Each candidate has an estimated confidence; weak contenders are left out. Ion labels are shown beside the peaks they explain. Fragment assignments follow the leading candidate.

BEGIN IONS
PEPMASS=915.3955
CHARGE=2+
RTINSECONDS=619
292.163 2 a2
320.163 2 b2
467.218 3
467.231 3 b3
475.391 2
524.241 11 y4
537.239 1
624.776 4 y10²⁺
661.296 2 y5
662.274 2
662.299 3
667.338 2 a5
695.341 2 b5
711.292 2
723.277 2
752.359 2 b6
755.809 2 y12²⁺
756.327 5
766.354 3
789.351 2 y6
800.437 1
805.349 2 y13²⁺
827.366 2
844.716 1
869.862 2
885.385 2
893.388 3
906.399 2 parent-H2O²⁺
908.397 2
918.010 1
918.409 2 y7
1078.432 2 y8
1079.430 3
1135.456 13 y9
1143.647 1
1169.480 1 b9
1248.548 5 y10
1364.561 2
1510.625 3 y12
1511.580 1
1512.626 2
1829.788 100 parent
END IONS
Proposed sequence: [Carbamidomethyl]-YVFDIGC[Carbamidomethyl]EQHGEYR
Confidence in the match: 85%
Modified residues: carbamidomethylation on the N-terminus and carbamidomethylation on C7 | Chemical formula: C80H112N22O26S | Calculated monoisotopic mass: 1828.7839 Da | Explained intensity: 79% | Protein match: Radial spoke head 1 homolog (Rsph1, Q8VIG3) | Residues: 174-187 | Species: Mus musculus

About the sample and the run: Sample: Mus musculus. Conditions of this sample: method: nanoLC-MS/MS, timsTOF Pro. Enzyme used for proteolysis: trypsin.